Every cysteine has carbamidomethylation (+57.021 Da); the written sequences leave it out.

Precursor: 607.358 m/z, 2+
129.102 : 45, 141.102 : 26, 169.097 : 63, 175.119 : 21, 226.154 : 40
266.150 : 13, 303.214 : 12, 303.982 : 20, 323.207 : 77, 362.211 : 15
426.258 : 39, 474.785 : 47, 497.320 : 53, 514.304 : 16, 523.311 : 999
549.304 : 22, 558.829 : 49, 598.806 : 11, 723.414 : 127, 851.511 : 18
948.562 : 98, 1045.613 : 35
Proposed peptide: PAPPKPEPKPR (low, 55%); PAPPKPEPRPK (low, 40%)
Ion assignments, assuming the first: 141.10 = a2; 169.10 = b2; 175.12 = y1; 226.15 = int. PK; 266.15 = b3; 323.21 = int. PPK; 362.21 = y6++; 426.26 = y7++; 474.79 = y8++; 497.32 = y4; 514.30 = y9-H2O++; 523.31 = y9++; 549.30 = int. PPKPE; 558.83 = y10++; 723.41 = y6; 851.51 = y7; 948.56 = y8; 1045.61 = y9

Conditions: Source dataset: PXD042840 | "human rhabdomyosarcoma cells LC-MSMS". Organism(s): Homo sapiens. Sample details: strain: RD cell line; EV-A71 strain H; material: cells; medium: DMEM with 2% FBS; treatment: EV-A71 infection + Pien Tze Huang; dose: 20 µg/mL Pien Tze Huang; MOI 0.01; time: 24 h. Digested with trypsin. For these measurements the instrument was Q Exactive HF and fragmentation was done by HCD.